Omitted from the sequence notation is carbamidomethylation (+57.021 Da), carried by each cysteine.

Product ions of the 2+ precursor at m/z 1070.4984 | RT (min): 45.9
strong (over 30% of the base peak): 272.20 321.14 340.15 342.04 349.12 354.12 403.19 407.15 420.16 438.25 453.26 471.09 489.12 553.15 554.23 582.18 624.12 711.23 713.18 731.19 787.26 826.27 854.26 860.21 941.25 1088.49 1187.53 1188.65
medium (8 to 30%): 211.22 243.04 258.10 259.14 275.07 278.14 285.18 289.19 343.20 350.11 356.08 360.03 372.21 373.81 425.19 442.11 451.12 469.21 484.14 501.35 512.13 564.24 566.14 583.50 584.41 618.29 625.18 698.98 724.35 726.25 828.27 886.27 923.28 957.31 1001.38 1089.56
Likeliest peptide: VAGGYYDQVVSDVYADYQK
Estimated probability: 0.99
Formula: C97H138N22O33 | Theoretical neutral mass: 2138.9797 Da | Mass error: +1.2 ppm | Share of listed intensity explained: 35% | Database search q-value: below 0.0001 | Protein: ATP-dependent DNA helicase PcrA (pcrA, O34580) | Position in protein: 164-182 | Organism: Bacillus subtilis | Observed mass: 2138.982 Da
Annotation: {"1088.49": "y9", "1187.53": "y10", "624.12": "y5", "787.26": "y6", "438.25": "y3", "420.16": "y3-H2O or a5", "553.15": "y4", "1188.65": "y10 13C", "854.26": "b8", "1089.56": "y9 13C", "285.18": "b4", "886.27": "y7", "625.18": "y5 13C", "258.10": "y2-NH3", "275.07": "y2", "1001.38": "y8", "726.25": "b7"}

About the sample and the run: Organism: Bacillus subtilis subsp. subtilis NCIB 3610 = ATCC 6051 = DSM 10. The digest was prepared with trypsin. Fragmented using HCD. MS2 resolution: low (0.5 m/z tolerance).